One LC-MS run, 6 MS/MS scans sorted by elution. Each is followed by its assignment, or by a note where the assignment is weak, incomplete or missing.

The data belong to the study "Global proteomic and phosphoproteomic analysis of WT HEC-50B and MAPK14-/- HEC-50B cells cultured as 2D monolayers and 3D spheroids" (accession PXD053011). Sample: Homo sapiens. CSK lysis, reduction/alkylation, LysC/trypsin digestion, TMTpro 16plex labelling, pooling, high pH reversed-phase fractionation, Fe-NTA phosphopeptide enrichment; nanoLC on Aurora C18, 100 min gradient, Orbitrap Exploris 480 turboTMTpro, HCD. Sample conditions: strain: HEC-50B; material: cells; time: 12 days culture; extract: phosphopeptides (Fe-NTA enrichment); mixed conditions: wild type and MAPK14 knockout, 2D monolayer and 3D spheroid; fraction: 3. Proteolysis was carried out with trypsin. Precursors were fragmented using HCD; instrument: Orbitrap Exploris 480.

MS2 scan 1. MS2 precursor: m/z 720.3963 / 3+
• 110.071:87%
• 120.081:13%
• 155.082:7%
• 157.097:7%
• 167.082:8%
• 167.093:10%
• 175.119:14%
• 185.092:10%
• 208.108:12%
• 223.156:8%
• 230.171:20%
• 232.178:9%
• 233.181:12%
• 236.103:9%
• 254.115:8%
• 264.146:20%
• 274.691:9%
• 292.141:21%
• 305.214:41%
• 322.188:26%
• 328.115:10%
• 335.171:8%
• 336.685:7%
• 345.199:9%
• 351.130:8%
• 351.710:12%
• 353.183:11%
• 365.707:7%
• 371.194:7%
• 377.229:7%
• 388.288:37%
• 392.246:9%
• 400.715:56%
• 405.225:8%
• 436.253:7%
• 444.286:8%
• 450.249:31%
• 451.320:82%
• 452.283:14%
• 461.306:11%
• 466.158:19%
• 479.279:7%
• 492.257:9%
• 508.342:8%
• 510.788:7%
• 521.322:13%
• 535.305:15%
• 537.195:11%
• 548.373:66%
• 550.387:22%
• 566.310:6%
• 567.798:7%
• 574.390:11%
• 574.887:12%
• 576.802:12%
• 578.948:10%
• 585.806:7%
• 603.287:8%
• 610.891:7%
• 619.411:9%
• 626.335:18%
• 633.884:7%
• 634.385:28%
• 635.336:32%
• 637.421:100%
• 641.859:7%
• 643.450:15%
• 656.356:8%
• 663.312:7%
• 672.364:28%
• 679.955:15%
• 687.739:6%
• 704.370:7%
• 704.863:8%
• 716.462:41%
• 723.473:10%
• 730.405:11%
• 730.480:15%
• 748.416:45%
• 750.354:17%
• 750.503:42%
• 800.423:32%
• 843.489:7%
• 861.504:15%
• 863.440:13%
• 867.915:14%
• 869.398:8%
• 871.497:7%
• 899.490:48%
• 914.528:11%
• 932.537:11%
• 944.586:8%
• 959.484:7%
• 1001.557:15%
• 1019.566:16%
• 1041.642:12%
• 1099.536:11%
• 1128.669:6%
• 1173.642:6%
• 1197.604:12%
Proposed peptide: (+304.21)-SSSS(+79.97)LLASPGHISVK(+304.21) as its M+1 isotope (confidence 95%)
Modifications: a TMTpro tag on the N-terminus, phosphorylation on S4 and a TMTpro tag on K15
Monoisotopic mass: 2157.1692 Da
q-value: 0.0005
Precursor neutral mass: 2158.167 Da (M+1 peak)
Fragment ions: 110.071 is immonium H, 292.141 is PGH internal, 305.214 is whole tag, 392.246 is b1, 405.225 is PGHI internal, 444.286 is y5 2+, 451.320 is y1, 479.279 is b2, 492.257 is PGHIS internal, 521.322 is y7 2+, 550.387 is y2, 566.310 is b3, 619.411 is y3-H2O, 635.336 is b4-H3PO4, 637.421 is y3, 748.416 is b5-H3PO4, 750.503 is y4, 861.504 is b6-H3PO4, 932.537 is b7-H3PO4, 944.586 is y6, 959.484 is b6, 1019.566 is b8-H3PO4, 1041.642 is y7, 1099.536 is b8-H2O, 1128.669 is y8, 1173.642 is b10-H3PO4

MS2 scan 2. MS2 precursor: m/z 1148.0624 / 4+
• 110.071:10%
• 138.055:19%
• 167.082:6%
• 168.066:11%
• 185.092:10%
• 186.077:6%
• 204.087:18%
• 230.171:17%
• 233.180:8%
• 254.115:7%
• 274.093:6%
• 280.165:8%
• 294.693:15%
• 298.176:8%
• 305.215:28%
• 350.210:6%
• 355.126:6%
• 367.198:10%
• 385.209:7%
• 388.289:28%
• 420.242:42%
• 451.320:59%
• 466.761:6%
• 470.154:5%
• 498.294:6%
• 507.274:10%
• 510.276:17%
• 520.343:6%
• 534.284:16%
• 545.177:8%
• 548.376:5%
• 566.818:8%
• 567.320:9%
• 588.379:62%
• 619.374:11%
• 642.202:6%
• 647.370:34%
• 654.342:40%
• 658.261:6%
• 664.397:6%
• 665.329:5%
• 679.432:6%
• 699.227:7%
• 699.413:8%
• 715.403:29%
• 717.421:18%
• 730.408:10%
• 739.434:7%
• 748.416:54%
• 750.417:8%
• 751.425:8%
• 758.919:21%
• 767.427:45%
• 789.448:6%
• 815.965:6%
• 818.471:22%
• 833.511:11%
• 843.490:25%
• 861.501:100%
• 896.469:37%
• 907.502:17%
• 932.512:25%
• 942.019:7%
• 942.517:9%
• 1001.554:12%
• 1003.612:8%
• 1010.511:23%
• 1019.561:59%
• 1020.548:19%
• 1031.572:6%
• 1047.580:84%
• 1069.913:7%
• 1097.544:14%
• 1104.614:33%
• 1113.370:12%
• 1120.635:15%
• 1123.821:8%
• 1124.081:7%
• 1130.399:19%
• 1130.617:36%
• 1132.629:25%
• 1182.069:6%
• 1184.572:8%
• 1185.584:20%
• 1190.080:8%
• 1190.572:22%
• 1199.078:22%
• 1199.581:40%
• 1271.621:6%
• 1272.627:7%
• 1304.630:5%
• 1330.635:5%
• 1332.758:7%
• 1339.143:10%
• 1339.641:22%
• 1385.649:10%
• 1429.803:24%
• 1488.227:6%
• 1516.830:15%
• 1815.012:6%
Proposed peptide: (+304.21)-DSFIENSSSNC(+57.02)TSGSSK(+304.21)PNS(+79.97)PSISPSILSNTEHK(+304.21) as its M+1 isotope (confidence 80%); alternatively (+304.21)-DSFIENSSSNC(+57.02)TSGSSK(+304.21)PN(+0.98)S(+79.97)PSISPSILSNTEHK(+304.21) (confidence 15%)
Deamidation and a 13C precursor both add about 1 Da.
Precursor neutral mass: 4588.220 Da (M+1 peak)
Fragment ions (best match): 110.071 is immonium H, 167.082 is PS-H2O internal, 185.092 is PS internal, 280.165 is PSI-H2O internal, 294.693 is y2 2+, 298.176 is PSI internal, 305.215 is whole tag, 350.210 is y3-H2O 2+, 385.209 is PSIS internal, 420.242 is b1, 451.320 is y1, 466.761 is y5 2+, 498.294 is PSILS internal, 507.274 is b2, 510.276 is y6 2+, 520.343 is SK(+304.21) internal, 566.818 is y7 2+, 567.320 is y7 2+ iso1, 588.379 is y2, 654.342 is b3, 664.397 is GSSK(+304.21) internal, 699.413 is y3-H2O, 715.403 is y10 2+, 717.421 is y3, 739.434 is a4, 758.919 is y11 2+, 767.427 is b4, 818.471 is y4, 896.469 is b5, 907.502 is y14 2+, 932.512 is y5, 942.019 is y15-H3PO4 2+, 942.517 is y15-H3PO4 2+ iso1, 1010.511 is b6, 1097.544 is b7, 1132.629 is y7, 1184.572 is b8, 1185.584 is b8 iso1, 1190.080 is b17-H2O 2+, 1190.572 is b17-NH3 2+, 1199.078 is b17 2+, 1199.581 is b17 2+ iso1, 1304.630 is b19 2+, 1339.143 is b20-H3PO4 2+, 1339.641 is b20-H3PO4 2+ iso1, 1385.649 is b10, 1429.803 is y10, 1516.830 is y11

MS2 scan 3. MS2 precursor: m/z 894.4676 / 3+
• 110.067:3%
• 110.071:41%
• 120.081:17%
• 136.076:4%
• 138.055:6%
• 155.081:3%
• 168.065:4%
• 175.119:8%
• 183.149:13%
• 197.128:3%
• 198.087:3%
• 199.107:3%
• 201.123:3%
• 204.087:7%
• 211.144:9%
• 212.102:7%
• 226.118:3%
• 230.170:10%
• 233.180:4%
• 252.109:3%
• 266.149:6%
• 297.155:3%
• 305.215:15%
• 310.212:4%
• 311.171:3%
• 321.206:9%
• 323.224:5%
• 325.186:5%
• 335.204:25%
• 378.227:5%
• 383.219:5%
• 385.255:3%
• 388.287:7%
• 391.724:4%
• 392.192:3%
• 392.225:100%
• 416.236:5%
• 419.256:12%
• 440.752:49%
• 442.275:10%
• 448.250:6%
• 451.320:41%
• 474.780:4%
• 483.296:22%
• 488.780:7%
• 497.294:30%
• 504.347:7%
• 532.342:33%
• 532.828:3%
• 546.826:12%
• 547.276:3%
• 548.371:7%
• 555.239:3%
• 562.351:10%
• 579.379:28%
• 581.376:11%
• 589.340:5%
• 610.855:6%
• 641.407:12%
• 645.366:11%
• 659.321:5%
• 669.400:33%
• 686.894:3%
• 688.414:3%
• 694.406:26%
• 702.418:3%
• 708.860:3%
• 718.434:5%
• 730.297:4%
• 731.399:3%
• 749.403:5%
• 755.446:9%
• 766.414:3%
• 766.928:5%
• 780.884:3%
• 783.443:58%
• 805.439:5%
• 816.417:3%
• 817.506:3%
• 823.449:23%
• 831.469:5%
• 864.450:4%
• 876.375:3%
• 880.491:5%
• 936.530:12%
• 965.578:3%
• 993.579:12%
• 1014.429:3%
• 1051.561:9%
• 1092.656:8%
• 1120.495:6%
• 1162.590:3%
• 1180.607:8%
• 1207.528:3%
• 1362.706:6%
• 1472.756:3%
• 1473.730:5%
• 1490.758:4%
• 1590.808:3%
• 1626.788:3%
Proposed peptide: (+304.21)-NLHNPIVQS(+79.97)LEDLEDQK(+304.21) as its M+1 isotope (confidence 99%)
Modifications: a TMTpro tag on the N-terminus, phosphorylation on S9 and a TMTpro tag on K17
Monoisotopic mass: 2679.3766 Da
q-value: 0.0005
Precursor neutral mass: 2680.381 Da (M+1 peak)
Fragment ions: 110.071 is immonium H, 183.149 is PI-CO internal, 211.144 is PI internal, 212.102 is NP internal, 252.109 is HN internal, 305.215 is whole tag, 310.212 is PIV internal, 325.186 is NPI internal, 335.204 is b3 2+, 383.219 is b4-H2O 2+, 392.225 is b4 2+, 419.256 is b1, 440.752 is b5 2+, 451.320 is y1, 488.780 is b6-NH3 2+, 497.294 is b6 2+, 504.347 is a2, 532.342 is b2, 546.826 is b7 2+, 562.351 is y2-NH3, 579.379 is y2, 610.855 is b8 2+, 641.407 is a3, 645.366 is b9-H3PO4 2+, 669.400 is b3, 694.406 is y3, 755.446 is a4, 766.414 is b4-NH3, 783.443 is b4, 805.439 is y4-H2O, 823.449 is y4, 880.491 is b5, 936.530 is y5, 993.579 is b6, 1051.561 is y6, 1092.656 is b7, 1162.590 is y7-H2O, 1180.607 is y7, 1362.706 is y9-H3PO4, 1490.758 is y10-H3PO4

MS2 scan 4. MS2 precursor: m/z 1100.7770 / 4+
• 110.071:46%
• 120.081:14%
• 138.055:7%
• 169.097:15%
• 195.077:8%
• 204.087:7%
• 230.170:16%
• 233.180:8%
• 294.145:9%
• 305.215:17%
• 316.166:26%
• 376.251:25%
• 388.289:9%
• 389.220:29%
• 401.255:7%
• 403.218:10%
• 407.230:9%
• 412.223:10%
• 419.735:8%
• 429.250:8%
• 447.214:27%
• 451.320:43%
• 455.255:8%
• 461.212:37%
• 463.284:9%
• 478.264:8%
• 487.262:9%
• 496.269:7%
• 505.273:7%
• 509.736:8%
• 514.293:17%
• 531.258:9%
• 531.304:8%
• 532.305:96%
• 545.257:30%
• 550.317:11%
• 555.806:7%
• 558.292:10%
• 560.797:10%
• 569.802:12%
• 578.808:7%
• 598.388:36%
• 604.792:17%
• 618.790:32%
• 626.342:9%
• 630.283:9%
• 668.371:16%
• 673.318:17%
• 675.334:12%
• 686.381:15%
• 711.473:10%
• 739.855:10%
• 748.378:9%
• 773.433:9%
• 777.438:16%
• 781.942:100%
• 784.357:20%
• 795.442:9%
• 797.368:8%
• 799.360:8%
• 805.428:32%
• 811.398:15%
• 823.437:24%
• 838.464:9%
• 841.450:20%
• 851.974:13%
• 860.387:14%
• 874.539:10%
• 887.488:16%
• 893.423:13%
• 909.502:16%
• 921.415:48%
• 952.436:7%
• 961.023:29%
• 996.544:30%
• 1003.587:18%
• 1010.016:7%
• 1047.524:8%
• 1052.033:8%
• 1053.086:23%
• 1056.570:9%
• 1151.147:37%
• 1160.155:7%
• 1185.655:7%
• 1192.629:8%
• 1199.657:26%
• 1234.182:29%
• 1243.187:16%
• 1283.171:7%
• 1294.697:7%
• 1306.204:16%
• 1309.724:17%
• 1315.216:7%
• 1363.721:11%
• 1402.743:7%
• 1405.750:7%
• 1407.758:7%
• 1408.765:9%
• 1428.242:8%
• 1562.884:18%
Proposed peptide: (+304.21)-ASS(+79.97)PGHPAFLEDGS(+79.97)PSPVLAFAAS(+79.97)PRPNHSYIFK(+304.21) (confidence 75%); alternatively (+304.21)-ASS(+79.97)PGHPAFLEDGSPS(+79.97)PVLAFAAS(+79.97)PRPNHSYIFK(+304.21) (confidence 25%)
Positional isomers that this scan does not fully resolve.
Precursor neutral mass: 4399.079 Da
Fragment ions (best match): 110.071 is immonium H, 120.081 is immonium F, 169.097 is PA internal, 305.215 is whole tag, 316.166 is PAF internal, 376.251 is b1, 412.223 is b6-H3PO4 2+, 429.250 is PAFL internal, 451.320 is y1, 461.212 is b6 2+, 463.284 is b2, 496.269 is b8-H3PO4 2+, 509.736 is b7 2+, 532.305 is b3-H3PO4, 545.257 is b8 2+, 558.292 is PAFLE internal, 569.802 is b9-H3PO4 2+, 598.388 is y2, 618.790 is b9 2+, 626.342 is b10-H3PO4 2+, 630.283 is b3, 673.318 is PAFLED internal, 675.334 is b10 2+, 686.381 is b5-H3PO4, 711.473 is y3, 739.855 is b11 2+, 748.378 is b12-H3PO4 2+, 773.433 is y10-NH3 2+, 781.942 is y10 2+, 784.357 is b5, 797.368 is b12 2+, 823.437 is b6-H3PO4, 851.974 is y12-H3PO4 2+, 860.387 is b14-H3PO4 2+, 874.539 is y4, 887.488 is y13-H3PO4 2+, 893.423 is a6, 921.415 is b6, 952.436 is b16-H3PO4 2+, 961.023 is y14-H3PO4 2+, 996.544 is y15-H3PO4 2+, 1010.016 is y14 2+, 1053.086 is y16-H3PO4 2+, 1151.147 is y18-H3PO4 2+, 1243.187 is y20-H3PO4 2+, 1283.171 is y20-H2O 2+, 1309.724 is y8, 1562.884 is y10

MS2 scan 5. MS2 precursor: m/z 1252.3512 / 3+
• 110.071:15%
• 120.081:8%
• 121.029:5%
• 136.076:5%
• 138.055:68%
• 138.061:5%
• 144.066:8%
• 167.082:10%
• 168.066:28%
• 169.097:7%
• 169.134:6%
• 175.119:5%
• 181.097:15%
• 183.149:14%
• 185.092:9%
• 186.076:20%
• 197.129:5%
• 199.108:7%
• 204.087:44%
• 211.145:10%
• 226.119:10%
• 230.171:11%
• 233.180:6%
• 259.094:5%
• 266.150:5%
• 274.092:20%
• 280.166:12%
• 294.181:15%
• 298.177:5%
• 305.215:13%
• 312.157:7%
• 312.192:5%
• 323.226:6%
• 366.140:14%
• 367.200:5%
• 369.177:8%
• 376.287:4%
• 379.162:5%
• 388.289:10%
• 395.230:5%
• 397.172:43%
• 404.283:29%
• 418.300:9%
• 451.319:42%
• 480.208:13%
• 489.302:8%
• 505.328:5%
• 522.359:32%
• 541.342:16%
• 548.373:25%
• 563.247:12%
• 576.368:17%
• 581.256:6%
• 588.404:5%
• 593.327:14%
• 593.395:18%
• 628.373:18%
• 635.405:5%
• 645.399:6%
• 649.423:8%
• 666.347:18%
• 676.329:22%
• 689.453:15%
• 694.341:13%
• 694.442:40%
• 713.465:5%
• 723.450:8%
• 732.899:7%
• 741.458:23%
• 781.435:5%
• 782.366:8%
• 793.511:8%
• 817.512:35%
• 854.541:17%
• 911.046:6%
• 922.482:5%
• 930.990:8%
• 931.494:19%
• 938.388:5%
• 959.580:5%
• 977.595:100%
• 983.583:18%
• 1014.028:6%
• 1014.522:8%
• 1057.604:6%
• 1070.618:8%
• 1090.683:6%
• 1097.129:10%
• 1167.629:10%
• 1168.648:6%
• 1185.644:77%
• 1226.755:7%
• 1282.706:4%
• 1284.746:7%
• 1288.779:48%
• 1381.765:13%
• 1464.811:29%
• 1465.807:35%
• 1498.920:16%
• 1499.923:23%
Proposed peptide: (+304.21)-VHSIIESDPVT(+79.97)PPSDPSIPIPTLPSVTAAK(+304.21) as its M+1 isotope (confidence 98%)
Modifications: a TMTpro tag on the N-terminus, phosphorylation on T11 and a TMTpro tag on K30
Monoisotopic mass: 3753.0139 Da
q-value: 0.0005
Precursor neutral mass: 3754.032 Da (M+1 peak)
Fragment ions: 110.071 is immonium H, 167.082 is PS-H2O internal, 169.134 is PV-CO internal, 181.097 is PT-H2O internal, 183.149 is IP-CO internal, 185.092 is PS internal, 197.129 is PV internal, 199.108 is PT internal, 211.145 is IP internal, 280.166 is PSI-H2O internal, 294.181 is IPT-H2O internal, 298.177 is PSI internal, 305.215 is whole tag, 312.157 is DPV internal, 312.192 is IPT internal, 376.287 is a1, 395.230 is PSIP internal, 397.172 is PPSD internal, 404.283 is b1, 451.319 is y1, 489.302 is y7 2+, 505.328 is y2-NH3, 522.359 is y2, 541.342 is b2, 576.368 is y3-NH3, 581.256 is PPSDPS internal, 593.327 is b8 2+, 593.395 is y3, 628.373 is b3, 694.442 is y4, 713.465 is a4, 723.450 is b4-H2O, 732.899 is b11-H3PO4 2+, 741.458 is b4, 781.435 is b12-H3PO4 2+, 793.511 is y5, 854.541 is b5, 930.990 is b15-H3PO4 2+, 931.494 is b15-H3PO4 2+ iso1, 959.580 is y7-H2O, 977.595 is y7, 983.583 is b6, 1070.618 is b7, 1090.683 is y8, 1167.629 is b8-H2O, 1185.644 is b8, 1282.706 is b9, 1288.779 is y10, 1381.765 is b10, 1464.811 is b11-H3PO4, 1465.807 is b11-H3PO4 iso1, 1498.920 is y12, 1499.923 is y12 iso1

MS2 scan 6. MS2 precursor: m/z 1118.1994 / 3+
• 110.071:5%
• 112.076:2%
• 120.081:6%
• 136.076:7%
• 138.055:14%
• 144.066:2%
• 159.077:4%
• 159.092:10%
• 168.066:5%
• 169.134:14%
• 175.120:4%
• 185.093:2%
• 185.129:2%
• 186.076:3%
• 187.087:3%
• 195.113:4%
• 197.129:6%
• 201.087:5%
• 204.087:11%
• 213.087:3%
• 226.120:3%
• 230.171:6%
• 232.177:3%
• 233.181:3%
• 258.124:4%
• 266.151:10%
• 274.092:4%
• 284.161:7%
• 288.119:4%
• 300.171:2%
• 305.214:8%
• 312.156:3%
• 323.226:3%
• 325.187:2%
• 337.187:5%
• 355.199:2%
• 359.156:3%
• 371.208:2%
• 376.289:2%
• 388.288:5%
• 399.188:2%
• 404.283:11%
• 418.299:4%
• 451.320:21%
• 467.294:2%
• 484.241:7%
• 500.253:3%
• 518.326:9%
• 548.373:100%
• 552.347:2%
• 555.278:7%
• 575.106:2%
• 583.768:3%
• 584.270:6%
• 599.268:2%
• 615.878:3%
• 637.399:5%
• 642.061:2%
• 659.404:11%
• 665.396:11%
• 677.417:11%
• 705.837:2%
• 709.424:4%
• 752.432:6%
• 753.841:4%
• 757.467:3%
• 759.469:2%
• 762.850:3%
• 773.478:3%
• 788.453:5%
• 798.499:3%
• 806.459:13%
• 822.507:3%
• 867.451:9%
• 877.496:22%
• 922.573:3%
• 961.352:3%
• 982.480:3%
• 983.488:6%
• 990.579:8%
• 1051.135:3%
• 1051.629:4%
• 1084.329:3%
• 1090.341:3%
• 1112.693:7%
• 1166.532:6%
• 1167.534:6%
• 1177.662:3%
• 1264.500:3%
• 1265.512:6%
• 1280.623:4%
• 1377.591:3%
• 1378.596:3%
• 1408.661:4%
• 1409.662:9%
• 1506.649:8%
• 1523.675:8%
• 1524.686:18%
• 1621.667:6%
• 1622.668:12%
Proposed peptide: (+304.21)-VNFSDDS(+79.97)DLEDPVSAEAWLAEEPK(+304.21) as its M+1 isotope (confidence 99%)
Modifications: a TMTpro tag on the N-terminus, phosphorylation on S7 and a TMTpro tag on K24
Monoisotopic mass: 3350.5729 Da
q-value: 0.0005
Precursor neutral mass: 3351.576 Da (M+1 peak)
Fragment ions: 120.081 is immonium F, 159.077 is SA internal, 159.092 is immonium W, 169.134 is PV-CO internal, 185.093 is DP-CO internal, 185.129 is LA internal, 197.129 is PV internal, 201.087 is AE internal, 213.087 is DP internal, 258.124 is AW internal, 266.151 is PVS-H2O internal, 284.161 is PVS internal, 288.119 is SAE internal, 300.171 is WL internal, 305.214 is whole tag, 312.156 is DPV internal, 355.199 is PVSA internal, 359.156 is SAEA internal, 371.208 is AWL internal, 376.289 is a1, 399.188 is DPVS internal, 404.283 is b1, 451.320 is y1, 484.241 is PVSAE internal, 500.253 is EAWL internal, 518.326 is b2, 548.373 is y2, 555.278 is PVSAEA internal, 637.399 is a3, 659.404 is y3-H2O, 665.396 is b3, 677.417 is y3, 752.432 is b4, 788.453 is y4-H2O, 806.459 is y4, 867.451 is b5, 877.496 is y5, 982.480 is b6, 983.488 is b6 iso1, 990.579 is y6, 1166.532 is b8-H3PO4, 1167.534 is b8-H3PO4 iso1, 1264.500 is b8, 1265.512 is b8 iso1, 1377.591 is b9, 1378.596 is b9 iso1, 1408.661 is b10-H3PO4, 1409.662 is b10-H3PO4 iso1, 1523.675 is b11-H3PO4, 1524.686 is b11-H3PO4 iso1, 1621.667 is b11, 1622.668 is b11 iso1